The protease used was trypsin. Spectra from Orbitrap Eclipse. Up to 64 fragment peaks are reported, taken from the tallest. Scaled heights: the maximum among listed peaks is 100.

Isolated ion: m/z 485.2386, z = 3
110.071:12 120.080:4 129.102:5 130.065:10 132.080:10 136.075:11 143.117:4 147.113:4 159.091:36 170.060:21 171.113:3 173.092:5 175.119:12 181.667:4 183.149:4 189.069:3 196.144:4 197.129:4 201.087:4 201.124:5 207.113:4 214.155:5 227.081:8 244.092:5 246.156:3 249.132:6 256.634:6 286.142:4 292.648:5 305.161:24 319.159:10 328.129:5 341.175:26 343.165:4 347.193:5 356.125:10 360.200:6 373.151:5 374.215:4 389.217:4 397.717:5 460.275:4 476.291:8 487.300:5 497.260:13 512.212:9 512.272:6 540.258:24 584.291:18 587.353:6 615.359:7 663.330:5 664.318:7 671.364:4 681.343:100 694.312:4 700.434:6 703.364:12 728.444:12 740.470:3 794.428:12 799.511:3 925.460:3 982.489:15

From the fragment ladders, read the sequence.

The precursor's neutral mass is 1452.694 Da, given m/z 485.2386 and charge 3+.

y series, read from the C-terminus, beginning at water plus a proton (19.018):
y1 175.119: +156.101 = R
y2 246.156: +71.037 = A
y3 360.200: +114.044 = N
y4 497.260: +137.060 = H
y5 584.291: +87.031 = S
y6 681.343: +97.052 = P
y7 794.428: +113.085 = L/I
y8 925.460: +131.032 = M
y9 982.489: +57.029 = G
Delta mass, final y ion to intact peptide (MH+): 471.21 = an unread stretch

From these steps alone: [471.21]GMLPSHNAR. I and L are not distinguished.

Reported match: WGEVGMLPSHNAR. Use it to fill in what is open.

471.21 = WGEV (calculated 471.212)
The whole peptide comes to 1452.693 Da, against 1452.694 measured.

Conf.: secure, 99%
Ion assignments: 110.071 (imm H); 159.091 (imm W); 175.119 (y(1)); 189.069 (internal GM); 246.156 (y(2)); 249.132 (y(4)²⁺); 286.142 (internal GEV); 292.648 (y(5)²⁺); 341.175 (y(6)²⁺); 360.200 (y(3)); 373.151 (b(3)); 397.717 (y(7)²⁺); 497.260 (y(4)); 584.291 (y(5)); 663.330 (y(6)-H2O); 664.318 (y(6)-NH3); 681.343 (y(6)); 794.428 (y(7)); 925.460 (y(8)); 982.489 (y(9))
Probable co-eluting peptide: YRGYPIDQLAEK (3+), giving 147.113 (y(1)); 347.193 (y(3)); 460.275 (y(4)); 540.258 (b(4)); 703.364 (y(6))